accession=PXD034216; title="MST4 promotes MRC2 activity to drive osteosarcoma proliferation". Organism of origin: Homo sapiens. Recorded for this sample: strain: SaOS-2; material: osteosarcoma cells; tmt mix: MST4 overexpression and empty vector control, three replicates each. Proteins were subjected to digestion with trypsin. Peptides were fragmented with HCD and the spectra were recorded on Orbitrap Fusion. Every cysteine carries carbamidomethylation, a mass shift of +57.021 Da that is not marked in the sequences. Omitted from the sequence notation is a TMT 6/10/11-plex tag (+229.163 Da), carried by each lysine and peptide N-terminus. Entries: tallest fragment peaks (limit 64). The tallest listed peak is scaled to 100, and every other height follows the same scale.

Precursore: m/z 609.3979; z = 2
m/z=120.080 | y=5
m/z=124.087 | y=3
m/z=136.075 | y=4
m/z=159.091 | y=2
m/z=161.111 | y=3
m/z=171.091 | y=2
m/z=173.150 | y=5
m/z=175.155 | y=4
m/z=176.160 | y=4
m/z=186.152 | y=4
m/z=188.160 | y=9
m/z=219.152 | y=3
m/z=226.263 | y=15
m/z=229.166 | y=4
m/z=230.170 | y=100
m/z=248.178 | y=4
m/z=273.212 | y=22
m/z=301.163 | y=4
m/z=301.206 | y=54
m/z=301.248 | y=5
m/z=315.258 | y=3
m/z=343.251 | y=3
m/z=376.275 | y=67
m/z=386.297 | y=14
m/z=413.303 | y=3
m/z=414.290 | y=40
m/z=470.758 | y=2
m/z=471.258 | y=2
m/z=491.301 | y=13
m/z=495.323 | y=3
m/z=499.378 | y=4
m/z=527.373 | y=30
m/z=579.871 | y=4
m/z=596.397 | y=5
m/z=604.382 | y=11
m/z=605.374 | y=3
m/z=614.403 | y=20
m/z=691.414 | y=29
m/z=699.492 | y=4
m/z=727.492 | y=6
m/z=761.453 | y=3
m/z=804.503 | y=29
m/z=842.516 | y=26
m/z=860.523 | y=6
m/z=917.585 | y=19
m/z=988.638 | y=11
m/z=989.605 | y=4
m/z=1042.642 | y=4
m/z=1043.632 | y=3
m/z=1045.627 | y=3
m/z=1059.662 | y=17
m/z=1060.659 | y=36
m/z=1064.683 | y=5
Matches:
- AILSLDK (99%)
Modified residues: only the fixed ones | Calculated monoisotopic mass: 1216.7797 Da | Share of listed intensity explained: 72% | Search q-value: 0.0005 | Protein match: Solute carrier family 23 member 2 (SLC23A2, Q9UGH3) | Protein positions: 178-184 | Order not fixed by the main ion series: none
Matched peaks:
- 230.170: intact tag
- 273.212: a1
- 301.206: b1
- 376.275: y1
- 386.297: a2
- 414.290: b2
- 491.301: y2
- 499.378: a3
- 527.373: b3
- 596.397: b4-H2O
- 604.382: y3
- 614.403: b4
- 691.414: y4
- 699.492: a5
- 727.492: b5
- 804.503: y5
- 842.516: b6
- 917.585: y6